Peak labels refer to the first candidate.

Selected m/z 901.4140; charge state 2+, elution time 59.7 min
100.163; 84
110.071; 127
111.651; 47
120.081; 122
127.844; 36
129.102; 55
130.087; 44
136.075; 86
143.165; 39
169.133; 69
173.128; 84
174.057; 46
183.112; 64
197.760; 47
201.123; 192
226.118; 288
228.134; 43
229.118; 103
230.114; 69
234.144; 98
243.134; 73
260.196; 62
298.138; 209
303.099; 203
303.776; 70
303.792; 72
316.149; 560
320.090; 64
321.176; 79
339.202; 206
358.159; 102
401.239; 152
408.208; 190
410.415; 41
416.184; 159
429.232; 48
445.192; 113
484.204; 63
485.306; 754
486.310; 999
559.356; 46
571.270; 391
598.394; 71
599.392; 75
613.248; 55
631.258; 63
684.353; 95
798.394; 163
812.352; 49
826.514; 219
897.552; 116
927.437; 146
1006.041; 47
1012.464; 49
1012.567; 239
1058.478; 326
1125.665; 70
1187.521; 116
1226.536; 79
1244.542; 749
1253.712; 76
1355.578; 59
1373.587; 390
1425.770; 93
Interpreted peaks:
y11	1244.542
b3	316.149
y5	571.270
y12	1373.587
y9	1058.478
b3-H2O	298.138
b2	201.123
y4	408.208
y7	798.394
a4	401.239
y8	927.437
y10	1187.521
int SDLE	445.192
int DL	229.118
int DLE	358.159
y2	234.144
y6	684.353
immonium Y	136.075
a2	173.128
y3	321.176
y11-H2O	1226.536
int LE	243.134
b2-H2O	183.112
y12-H2O	1355.578
y1-H2O	129.102
b4	429.232
y1-NH3	130.087
int NI	228.134
Potential peptides:
1) LSDLEGEMENIYSSSK | 99%
Elemental formula: C75H120N18O31S; Theoretical neutral mass: 1800.8088 Da; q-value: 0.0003; Protein: Angiotensin-converting enzyme (LOC116302489, A0A6P8IMP8); Precursor neutral mass: 1800.813 Da

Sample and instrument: organism=Actinia fragacea. Conditions of this sample: extract: SDT buffer protein extract, trypsin digest. The proteins were cleaved with trypsin. Measured on Q Exactive HF (HCD).